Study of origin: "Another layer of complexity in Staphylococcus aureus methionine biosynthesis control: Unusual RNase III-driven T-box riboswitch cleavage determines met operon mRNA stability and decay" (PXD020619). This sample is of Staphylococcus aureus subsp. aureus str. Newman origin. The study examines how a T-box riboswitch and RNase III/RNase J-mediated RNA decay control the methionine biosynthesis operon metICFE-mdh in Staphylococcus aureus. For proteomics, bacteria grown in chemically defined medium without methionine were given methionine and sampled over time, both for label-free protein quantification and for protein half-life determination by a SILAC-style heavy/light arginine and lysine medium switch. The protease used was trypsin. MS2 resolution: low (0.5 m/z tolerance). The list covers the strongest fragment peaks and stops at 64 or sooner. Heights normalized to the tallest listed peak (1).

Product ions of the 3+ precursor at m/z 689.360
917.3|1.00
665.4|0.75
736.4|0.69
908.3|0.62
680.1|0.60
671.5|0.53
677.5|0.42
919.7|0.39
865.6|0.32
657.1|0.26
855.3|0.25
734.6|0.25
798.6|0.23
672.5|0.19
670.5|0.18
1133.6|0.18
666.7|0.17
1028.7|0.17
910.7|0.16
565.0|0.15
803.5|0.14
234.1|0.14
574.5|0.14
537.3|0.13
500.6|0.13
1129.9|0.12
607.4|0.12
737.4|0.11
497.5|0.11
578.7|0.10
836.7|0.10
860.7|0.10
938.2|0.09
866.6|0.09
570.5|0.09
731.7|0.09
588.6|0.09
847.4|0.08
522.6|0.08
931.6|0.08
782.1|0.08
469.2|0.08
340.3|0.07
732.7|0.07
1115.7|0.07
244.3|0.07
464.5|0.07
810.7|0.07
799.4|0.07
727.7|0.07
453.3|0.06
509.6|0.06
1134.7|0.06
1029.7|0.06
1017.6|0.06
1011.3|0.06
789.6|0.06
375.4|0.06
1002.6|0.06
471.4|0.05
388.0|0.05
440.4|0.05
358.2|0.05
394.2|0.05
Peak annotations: y_2 +SK at 234.1; y_5 +TSD at 537.3; y_7 +GA at 665.4; y_8 +A at 736.4; y_9 +E at 865.6; y_10 +Y at 1028.7; y_13 2+ +PIT at 670.5; y_14 2+ +K at 734.6; y_15 2+ +K at 798.6; y_16 2+ +L at 855.3; y_16 3+ at 570.5; y_17 2+ +E at 919.7; b_3 +EVE at 358.2; b_4 +L at 471.4; b_6 +KK at 727.7; b_17 2+ at 917.3; y_15-H2O 2+ at 789.6; y_17-H2O 2+ at 910.7; b_3-H2O at 340.3; b_4-H2O at 453.3; b_11-H2O 2+ at 657.1; b_17-H2O 2+ at 908.3; y_8 isotope at 737.4; y_9 isotope at 866.6; y_10 isotope at 1029.7
Likeliest peptide: EVELKKPITYEAGATSDSK, probability 99%
Chemical formula: C90H148N22O33; Share of listed intensity explained: 56%; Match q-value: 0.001; Protein: Molybdenum ABC transporter, periplasmic molybdate-binding protein (modA, A0A0H3K9Z9); Location: 217-235; Observed mass: 2065.058 Da; Order not shown by the fragments: E1-V2, P7-T9, G13-A14, T15-D17, S18-K19